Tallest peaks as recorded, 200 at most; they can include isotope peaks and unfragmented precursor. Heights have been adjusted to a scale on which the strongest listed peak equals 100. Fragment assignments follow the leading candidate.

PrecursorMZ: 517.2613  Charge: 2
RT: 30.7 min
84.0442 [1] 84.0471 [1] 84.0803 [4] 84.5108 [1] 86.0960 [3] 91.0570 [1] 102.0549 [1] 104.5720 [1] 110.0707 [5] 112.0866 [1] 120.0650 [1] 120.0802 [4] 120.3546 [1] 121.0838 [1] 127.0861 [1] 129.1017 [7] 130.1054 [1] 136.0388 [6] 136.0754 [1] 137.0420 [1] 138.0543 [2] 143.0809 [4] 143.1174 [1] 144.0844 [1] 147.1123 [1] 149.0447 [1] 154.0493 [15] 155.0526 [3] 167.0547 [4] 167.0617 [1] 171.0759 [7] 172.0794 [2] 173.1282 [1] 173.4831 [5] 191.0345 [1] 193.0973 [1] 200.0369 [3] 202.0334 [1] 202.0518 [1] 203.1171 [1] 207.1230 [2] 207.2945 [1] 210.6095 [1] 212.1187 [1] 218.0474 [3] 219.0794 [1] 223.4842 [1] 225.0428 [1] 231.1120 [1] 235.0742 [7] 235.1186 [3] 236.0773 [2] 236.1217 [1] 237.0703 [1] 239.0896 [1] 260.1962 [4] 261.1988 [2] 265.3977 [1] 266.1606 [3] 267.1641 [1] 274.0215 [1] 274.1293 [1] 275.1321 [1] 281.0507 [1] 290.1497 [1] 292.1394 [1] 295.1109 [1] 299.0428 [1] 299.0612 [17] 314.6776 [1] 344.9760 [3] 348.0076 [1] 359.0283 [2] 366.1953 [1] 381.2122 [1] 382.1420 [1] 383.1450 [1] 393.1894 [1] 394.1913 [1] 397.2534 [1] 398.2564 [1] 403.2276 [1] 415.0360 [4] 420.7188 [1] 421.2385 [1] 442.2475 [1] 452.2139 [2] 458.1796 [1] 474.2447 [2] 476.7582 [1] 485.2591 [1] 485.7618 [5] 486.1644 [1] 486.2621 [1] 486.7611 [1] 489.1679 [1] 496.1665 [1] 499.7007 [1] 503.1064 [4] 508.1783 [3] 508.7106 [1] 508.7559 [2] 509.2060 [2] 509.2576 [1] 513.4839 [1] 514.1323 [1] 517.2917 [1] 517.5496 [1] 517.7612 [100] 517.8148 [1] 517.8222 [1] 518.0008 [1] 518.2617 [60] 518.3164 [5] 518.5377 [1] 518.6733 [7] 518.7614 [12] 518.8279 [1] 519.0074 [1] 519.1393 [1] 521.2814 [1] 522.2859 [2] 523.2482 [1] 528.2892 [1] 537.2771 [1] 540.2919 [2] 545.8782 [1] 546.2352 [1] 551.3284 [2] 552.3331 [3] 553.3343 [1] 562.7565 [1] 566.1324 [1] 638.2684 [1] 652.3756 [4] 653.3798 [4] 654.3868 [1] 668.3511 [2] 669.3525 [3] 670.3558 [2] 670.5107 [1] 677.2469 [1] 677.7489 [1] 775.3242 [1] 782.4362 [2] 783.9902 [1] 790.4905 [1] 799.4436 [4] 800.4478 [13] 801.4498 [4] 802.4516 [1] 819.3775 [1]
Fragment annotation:
260.1962  y2
397.2534  y3
551.3284  y5
652.3756  y6
799.4436  y7
235.0742  b2
382.1420  b3
171.0759  b2-CH4SO
485.2591  p-CH4SO 2+
84.0803  imm K-NH3
86.0960  imm L/I
110.0707  imm H
120.0802  imm F
121.0838  imm F 13C
172.0794  b2-CH4SO 13C
236.0773  b2 13C
261.1988  y2 13C
Top hit: SM[Oxidation]FTGPHKL, 99%
Calculated monoisotopic mass: 1032.5063 Da; Bond coverage: 5 of 8; Source protein: Dynamin-binding protein (DNMBP, Q6XZF7); Protein positions: 1112-1120; Protein's organism: Homo sapiens

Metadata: Sample: Homo sapiens. Conditions of this sample: run type: fraction series; strain: SK-N-MC expressing HLA-A*02:01; material: cells; health: Ewing sarcoma; treatment: interferon gamma; dose: 100 IU/mL; time: 24 h; extract: HLA class I peptides (bb7.2 immunoprecipitation); fraction: 9. No enzymatic digestion preceded the measurement of these peptides. MS/MS on Orbitrap Fusion, fragmentation by HCD.